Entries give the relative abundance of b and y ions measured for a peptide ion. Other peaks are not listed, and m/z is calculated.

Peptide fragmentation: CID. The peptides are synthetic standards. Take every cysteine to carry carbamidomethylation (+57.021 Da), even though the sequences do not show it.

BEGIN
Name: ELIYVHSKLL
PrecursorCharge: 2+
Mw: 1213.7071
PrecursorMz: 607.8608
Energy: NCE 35
MZ,rel. int.,Annotation
243.13,9,b2+
245.19,8,y2+
356.22,5,b3+
373.28,4,y3+
421.72,4,b7++
430.26,5,y7++
460.31,10,y4+
485.77,9,b8++
486.80,18,y8++
519.28,9,b4+
542.31,44,b9++
543.34,100,y9++
597.37,12,y5+
618.35,2,b5+
696.44,12,y6+
755.41,6,b6+
842.44,7,b7+
859.50,28,y7+
970.54,15,b8+
972.59,11,y8+
1083.62,3,b9+
END

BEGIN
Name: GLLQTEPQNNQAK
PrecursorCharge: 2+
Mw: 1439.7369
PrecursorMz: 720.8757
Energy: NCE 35
MZ,rel. int.,Annotation
284.20,3,b3+
346.21,1,y3+
400.21,3,y7++
412.26,3,b4+
460.25,4,y4+
513.30,6,b5+
574.29,5,y5+
579.28,7,y10++
635.82,20,y11++
642.35,28,b6+
702.35,1,y6+
799.41,100,y7+
867.46,2,b8+
928.45,21,y8+
981.50,2,b9+
1029.50,26,y9+
1095.54,2,b10+
1157.55,4,y10+
1223.60,3,b11+
1294.64,4,b12+
END

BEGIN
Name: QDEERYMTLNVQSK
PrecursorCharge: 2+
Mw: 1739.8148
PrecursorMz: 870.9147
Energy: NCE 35
MZ,rel. int.,Annotation
362.20,15,y3+
373.14,4,b3+
395.23,5,y7++
460.75,4,y8++
461.27,16,y4+
502.18,7,b4+
527.22,5,b8++
542.28,4,y9++
575.31,25,y5+
583.76,9,b9++
620.33,24,y10++
640.78,16,b10++
658.28,9,b5+
684.85,35,y11++
688.40,24,y6+
690.32,11,b11++
749.37,100,y12++
754.35,9,b12++
789.45,42,y7+
797.86,18,b13++
806.89,84,y13++
821.34,13,b6+
920.49,7,y8+
952.38,24,b7+
1053.43,16,b8+
1083.55,13,y9+
1166.51,18,b9+
1239.65,9,y10+
1280.56,18,b10+
1379.63,35,b11+
1507.68,35,b12+
1594.72,9,b13+
1612.76,4,y13+
END

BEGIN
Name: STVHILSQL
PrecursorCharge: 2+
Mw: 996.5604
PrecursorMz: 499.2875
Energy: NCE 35
MZ,rel. int.,Annotation
189.09,3,b2+
260.16,10,y2+
269.65,2,b5++
326.19,1,b6++
347.19,36,y3+
355.71,2,y6++
369.71,6,b7++
405.25,1,y7++
425.21,42,b4+
433.74,100,b8++
455.77,5,y8++
460.28,6,y4+
538.30,10,b5+
573.36,3,y5+
651.38,76,b6+
710.42,3,y6+
738.41,23,b7+
809.49,5,y7+
866.47,43,b8+
END

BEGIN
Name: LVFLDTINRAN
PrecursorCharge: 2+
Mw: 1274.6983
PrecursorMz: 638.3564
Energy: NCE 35
MZ,rel. int.,Annotation
204.10,2,y2+
213.16,18,b2+
360.20,39,y3+
473.31,22,b4+
474.24,48,y4+
532.28,58,y9++
536.81,100,b9++
572.33,71,b10++
581.81,2,y10++
587.33,19,y5+
588.34,27,b5+
688.37,28,y6+
689.39,25,b6+
802.47,25,b7+
803.40,67,y7+
916.48,34,y8+
1063.55,52,y9+
1072.61,20,b9+
1143.65,14,b10+
END

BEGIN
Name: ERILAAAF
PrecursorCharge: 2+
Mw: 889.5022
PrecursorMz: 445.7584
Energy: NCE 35
MZ,rel. int.,Annotation
166.09,56,y1+
237.12,24,y2+
286.15,1,b2+
308.16,7,y3+
327.70,1,b6++
363.22,27,b7++
379.20,7,y4+
399.24,2,b3+
492.28,2,y5+
512.32,9,b4+
583.36,13,b5+
605.37,2,y6+
654.39,32,b6+
725.43,100,b7+
END

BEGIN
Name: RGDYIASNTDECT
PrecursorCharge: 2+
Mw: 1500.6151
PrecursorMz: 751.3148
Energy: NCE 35
MZ,rel. int.,Annotation
280.10,24,y2+
329.16,4,b3+
409.14,5,y3+
492.22,14,b4+
524.17,8,y4+
547.25,8,b10++
605.30,76,b5+
611.77,22,b11++
625.21,22,y5+
676.34,87,b6+
691.79,100,b12++
739.26,9,y6+
763.37,31,b7+
826.29,60,y7+
877.42,37,b8+
897.33,57,y8+
978.46,36,b9+
1010.41,14,y9+
1093.49,33,b10+
1173.47,3,y10+
1222.53,89,b11+
1382.56,2,b12+
END

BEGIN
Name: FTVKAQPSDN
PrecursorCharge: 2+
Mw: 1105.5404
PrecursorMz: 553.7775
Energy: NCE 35
MZ,rel. int.,Annotation
248.09,4,y2+
249.12,6,b2+
335.12,2,y3+
338.19,1,b6++
348.19,2,b3+
380.19,1,y7++
429.72,5,y8++
432.17,100,y4+
476.29,9,b4+
480.24,2,y9++
487.75,19,b9++
547.32,7,b5+
560.23,2,y5+
631.27,4,y6+
675.38,97,b6+
759.36,9,y7+
772.44,3,b7+
858.43,16,y8+
859.47,11,b8+
974.49,14,b9+
END